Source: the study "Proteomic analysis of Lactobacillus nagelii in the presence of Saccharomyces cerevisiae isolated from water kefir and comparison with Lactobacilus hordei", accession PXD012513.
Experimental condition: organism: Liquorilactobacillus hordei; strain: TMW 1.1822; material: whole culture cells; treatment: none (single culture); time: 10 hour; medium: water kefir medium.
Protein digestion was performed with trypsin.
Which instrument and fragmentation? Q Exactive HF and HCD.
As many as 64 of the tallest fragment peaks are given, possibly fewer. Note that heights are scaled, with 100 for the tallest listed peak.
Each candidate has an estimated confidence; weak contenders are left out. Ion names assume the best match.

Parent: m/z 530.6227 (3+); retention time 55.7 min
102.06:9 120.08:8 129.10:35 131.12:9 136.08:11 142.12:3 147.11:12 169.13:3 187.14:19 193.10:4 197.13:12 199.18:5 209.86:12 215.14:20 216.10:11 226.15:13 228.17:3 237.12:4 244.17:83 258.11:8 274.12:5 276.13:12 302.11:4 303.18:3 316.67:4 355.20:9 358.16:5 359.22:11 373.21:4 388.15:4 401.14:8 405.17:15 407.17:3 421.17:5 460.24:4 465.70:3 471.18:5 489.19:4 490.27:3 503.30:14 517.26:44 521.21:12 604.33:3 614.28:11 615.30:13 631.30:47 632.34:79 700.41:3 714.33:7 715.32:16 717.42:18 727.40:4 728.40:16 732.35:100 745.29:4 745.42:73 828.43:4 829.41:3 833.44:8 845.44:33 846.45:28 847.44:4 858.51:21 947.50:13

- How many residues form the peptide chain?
  14 residues long.

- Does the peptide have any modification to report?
  No modification to report.

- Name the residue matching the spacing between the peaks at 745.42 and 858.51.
  Delta = 113.09; match: leucine or isoleucine (L/I) (residue mass 113.08).

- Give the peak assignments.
  - E immonium, 102.06
- F immonium, 120.08
- y1-18, 129.10
- y1, 147.11
- int. IT-28, 187.14
- int. IT-18, 197.13
- int. IT, 215.14
- int. TN, 216.10
- y2-18, 226.15
- b2, 228.17
- y2, 244.17
- int. QE, 258.11
- b5^2, 316.67
- y3-18, 355.20
- y7-17^2, 358.16
- y3, 373.21
- int. NGSE, 388.15
- int. FQE, 405.17
- y4, 460.24
- b4, 503.30
- y5, 517.26
- y6-17, 614.28
- y6, 631.30
- b5, 632.34
- y7-18, 714.33
- y7-17, 715.32
- a6, 717.42
- b6-17, 728.40
- y7, 732.35
- b6, 745.42
- y8, 845.44
- b7, 858.51

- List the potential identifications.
  1) KVFQEIITNGSEPK 99%

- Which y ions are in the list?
  y1, y2, y3, y4, y5, y6, y7 and y8.

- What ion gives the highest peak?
  The peak at m/z 732.35 is the ion y7, which here means the last 7 residues (TNGSEPK), charge 1+.

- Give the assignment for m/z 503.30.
  Peak at m/z 503.30, assigned b4: the first 4 residues (KVFQ), charge 1+.

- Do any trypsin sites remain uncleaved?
  1 in total, after K1.